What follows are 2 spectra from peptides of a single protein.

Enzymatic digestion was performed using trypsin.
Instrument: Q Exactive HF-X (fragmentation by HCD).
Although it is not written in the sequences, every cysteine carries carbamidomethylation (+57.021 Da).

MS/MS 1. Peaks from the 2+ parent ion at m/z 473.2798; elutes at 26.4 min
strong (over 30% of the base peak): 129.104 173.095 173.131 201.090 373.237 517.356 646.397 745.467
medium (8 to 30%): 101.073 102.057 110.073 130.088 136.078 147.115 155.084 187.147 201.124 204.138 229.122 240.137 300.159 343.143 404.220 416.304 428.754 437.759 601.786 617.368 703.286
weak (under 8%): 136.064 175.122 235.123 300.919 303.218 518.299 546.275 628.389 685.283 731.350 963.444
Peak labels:
immonium E	102.057
y1-H2O	129.104
y1-NH3	130.088
y1	147.115
a2	173.095
b2	201.090
int. EV	229.122
b3	300.159
y2	303.218
y6(2+)	373.237
y3	416.304
y7-H2O(2+)	428.754
y7(2+)	437.759
y4	517.356
y5-H2O	628.389
y5	646.397
y6	745.467
Best candidate: AEVETLRK 99%

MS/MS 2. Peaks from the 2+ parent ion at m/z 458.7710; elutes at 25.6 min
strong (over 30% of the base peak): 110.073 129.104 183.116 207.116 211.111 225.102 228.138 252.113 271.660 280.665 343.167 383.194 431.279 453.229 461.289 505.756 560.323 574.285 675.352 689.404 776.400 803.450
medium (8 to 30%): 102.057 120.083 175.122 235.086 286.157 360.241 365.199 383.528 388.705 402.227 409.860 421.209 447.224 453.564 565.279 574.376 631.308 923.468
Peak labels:
y1	175.122
b2-NH3	211.111
b2	228.138
b3	343.167
y3	360.241
y7(2+)	402.227
y4	461.289
y5	574.376
y6	689.404
y7	803.450
Best candidate: LNDLTGKR 99%

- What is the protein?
  Small ribosomal subunit protein uS3 (rpsC, A0A1D2KUI7, Brochothrix thermosphacta).

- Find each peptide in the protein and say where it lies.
  AEVETLRK (81-88), LNDLTGKR (90-97).

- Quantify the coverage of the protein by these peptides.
  They cover 7% of the protein, 16 of its 220 residues.